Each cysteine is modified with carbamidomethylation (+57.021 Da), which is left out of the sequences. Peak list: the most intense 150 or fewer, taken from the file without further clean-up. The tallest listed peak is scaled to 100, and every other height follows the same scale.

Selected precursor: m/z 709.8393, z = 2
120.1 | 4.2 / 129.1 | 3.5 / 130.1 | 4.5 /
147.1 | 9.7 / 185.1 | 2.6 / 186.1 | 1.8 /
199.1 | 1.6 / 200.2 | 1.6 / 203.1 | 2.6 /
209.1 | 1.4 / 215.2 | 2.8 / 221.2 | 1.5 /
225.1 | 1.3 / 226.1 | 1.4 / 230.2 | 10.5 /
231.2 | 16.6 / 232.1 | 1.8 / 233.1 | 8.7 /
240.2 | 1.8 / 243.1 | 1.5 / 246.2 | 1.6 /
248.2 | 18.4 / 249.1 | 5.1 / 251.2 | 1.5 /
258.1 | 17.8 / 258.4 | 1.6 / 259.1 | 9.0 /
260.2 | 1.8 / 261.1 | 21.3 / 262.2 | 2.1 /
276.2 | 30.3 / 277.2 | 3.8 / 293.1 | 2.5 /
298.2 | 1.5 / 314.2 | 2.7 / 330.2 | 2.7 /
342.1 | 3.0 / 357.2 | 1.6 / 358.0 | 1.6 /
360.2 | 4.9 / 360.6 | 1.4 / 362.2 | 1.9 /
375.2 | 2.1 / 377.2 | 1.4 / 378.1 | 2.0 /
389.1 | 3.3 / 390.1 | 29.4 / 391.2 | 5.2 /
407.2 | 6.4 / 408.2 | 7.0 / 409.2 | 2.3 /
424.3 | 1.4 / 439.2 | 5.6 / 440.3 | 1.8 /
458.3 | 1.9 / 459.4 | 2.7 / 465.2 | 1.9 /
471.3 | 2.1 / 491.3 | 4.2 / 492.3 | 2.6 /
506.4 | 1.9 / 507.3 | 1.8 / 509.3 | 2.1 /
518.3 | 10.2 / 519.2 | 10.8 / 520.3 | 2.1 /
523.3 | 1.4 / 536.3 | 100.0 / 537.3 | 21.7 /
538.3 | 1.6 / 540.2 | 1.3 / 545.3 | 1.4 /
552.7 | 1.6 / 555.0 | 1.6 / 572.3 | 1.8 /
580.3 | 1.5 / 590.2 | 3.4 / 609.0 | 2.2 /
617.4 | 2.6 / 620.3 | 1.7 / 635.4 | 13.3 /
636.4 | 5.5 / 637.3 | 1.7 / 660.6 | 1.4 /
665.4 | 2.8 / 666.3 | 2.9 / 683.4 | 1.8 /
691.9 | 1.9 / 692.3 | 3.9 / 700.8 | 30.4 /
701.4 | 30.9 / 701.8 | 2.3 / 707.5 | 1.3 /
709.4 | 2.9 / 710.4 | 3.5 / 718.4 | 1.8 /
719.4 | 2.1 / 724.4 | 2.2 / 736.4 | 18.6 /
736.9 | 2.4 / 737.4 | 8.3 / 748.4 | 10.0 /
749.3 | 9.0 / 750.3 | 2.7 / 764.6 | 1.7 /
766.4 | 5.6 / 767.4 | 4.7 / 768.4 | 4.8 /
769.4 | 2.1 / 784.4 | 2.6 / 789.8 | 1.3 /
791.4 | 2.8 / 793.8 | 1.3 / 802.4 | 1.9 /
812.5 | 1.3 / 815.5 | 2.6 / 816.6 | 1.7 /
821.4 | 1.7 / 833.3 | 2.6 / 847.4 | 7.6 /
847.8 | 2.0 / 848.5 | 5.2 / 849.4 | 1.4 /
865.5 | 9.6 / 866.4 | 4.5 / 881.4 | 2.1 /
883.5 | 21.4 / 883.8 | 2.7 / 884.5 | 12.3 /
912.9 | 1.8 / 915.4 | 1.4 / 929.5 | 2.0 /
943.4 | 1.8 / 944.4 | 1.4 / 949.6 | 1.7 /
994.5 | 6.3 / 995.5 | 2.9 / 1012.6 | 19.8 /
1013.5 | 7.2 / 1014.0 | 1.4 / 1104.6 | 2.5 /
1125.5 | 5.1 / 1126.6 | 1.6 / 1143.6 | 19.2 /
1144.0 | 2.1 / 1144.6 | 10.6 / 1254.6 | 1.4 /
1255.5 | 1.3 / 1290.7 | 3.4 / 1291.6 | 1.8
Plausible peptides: {"QFMEFTVPYEK": "firm, 99%"}
Explained intensity: 51% | Cleavages seen: 6 of 10 | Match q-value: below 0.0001 | Protein: succinate dehydrogenase (Nmar_0261, A9A329) | Residues: 32-42 | Precursor neutral mass: 1417.664 Da
Peak labels:
Imm-F 120.1
y1 147.1
a2 248.2
b2-H2O 258.1
y2 or b2 276.2
b3-H2O 389.1
b3-NH3 390.1
b3-NH3 M+1 391.2
b3 407.2
y3 439.2
y3 M+1 440.3
y4-H2O or b4-H2O 518.3
b4-NH3 519.2
b4-NH3 M+1 520.3
y4 or b4 536.3
y5-H2O 617.4
y5 635.4
y5 M+1 636.4
b5-H2O 665.4
b5-NH3 666.3
prec-H2O++ 700.8
y6-NH3 719.4
y6 736.4
b6-H2O 766.4
b6 784.4
b7-H2O or y7-H2O 865.5
y7 or b7 883.5
y8-H2O 994.5
y8 1012.6
y8 M+1 1013.5
y9 or b9 1143.6
y10 1290.7
y10 M+1 1291.6

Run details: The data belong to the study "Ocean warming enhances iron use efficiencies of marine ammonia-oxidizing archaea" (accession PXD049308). Source species: Nitrosopumilus maritimus SCM1. Conditions of this sample: strain: SCM1; material: whole cells; medium: trace metal clean medium with 1 mM ammonia. The digestion used trypsin. MS instrument: Orbitrap Fusion. Fragments were measured at unit resolution, so match them within 0.5 m/z.